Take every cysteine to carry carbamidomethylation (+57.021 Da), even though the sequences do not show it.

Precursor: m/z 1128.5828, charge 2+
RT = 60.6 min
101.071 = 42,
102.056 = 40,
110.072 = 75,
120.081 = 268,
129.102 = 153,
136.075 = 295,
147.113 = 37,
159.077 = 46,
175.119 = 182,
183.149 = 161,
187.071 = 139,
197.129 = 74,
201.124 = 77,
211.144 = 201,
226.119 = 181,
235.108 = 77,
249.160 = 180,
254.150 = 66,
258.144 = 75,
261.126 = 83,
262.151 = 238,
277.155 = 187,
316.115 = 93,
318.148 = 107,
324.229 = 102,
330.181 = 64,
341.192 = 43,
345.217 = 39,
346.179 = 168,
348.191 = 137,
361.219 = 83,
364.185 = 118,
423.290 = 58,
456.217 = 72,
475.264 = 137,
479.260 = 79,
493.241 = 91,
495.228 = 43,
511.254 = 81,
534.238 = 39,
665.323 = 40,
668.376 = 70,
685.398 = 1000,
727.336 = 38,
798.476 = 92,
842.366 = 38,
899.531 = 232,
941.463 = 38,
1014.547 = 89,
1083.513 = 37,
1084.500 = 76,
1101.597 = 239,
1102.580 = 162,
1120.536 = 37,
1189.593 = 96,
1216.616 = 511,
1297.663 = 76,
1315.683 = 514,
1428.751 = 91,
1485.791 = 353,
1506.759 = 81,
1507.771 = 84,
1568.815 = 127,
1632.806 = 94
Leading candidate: YLSFLM[+15.9949]GLVDSDTLPLNVSR (confident, 99%)
PTMs: oxidation on M6; Molecular formula: C101H162N24O32S; Calculated mass: 2255.1508 Da; Precursor error: +0.1 ppm; Intensity explained: 75%; Cleavages seen: 15 of 19; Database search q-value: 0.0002
Explained peaks: imm(F) 120.081, imm(Y) 136.075, y1 175.119, internal-LP-CO 183.149, internal-LS 201.124, internal-LP 211.144, internal-SF 235.108, a2 249.160, internal-LM[+15.9949] 261.126, y2 262.151, b2 277.155, internal-LM[+15.9949]G 318.148, internal-LPL 324.229, internal-LSF-H2O 330.181, b3-H2O 346.179, internal-LSF 348.191, y3 361.219, b3 364.185, y4 475.264, b4-H2O 493.241, internal-SFLM[+15.9949] 495.228, b4 511.254, y6-NH3 668.376, y6 685.398, y7 798.476, y8 899.531, y9 1014.547, y10 1101.597, y11 1216.616, y12-H2O 1297.663, y12 1315.683, y14 1485.791, b14-CH4SO 1507.771, y15-CH4SO 1568.815

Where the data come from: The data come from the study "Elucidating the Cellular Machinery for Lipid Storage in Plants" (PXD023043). The specimen is from Nicotiana benthamiana. The study searches for proteins that interact with lipid droplet biogenesis factors in plants. GFP-tagged Arabidopsis LDIP and SEIPIN1 (with or without co-expressed LEC2) or free GFP were transiently expressed in Nicotiana benthamiana leaves and captured on GFP-Trap beads, and co-purified proteins were identified by mass spectrometry. Experimental condition: material: leaf GFP affinity capture eluate; extract: GFP-Trap pull-down, in-gel trypsin digest. The digest was prepared with trypsin. Instrument of acquisition: Q Exactive.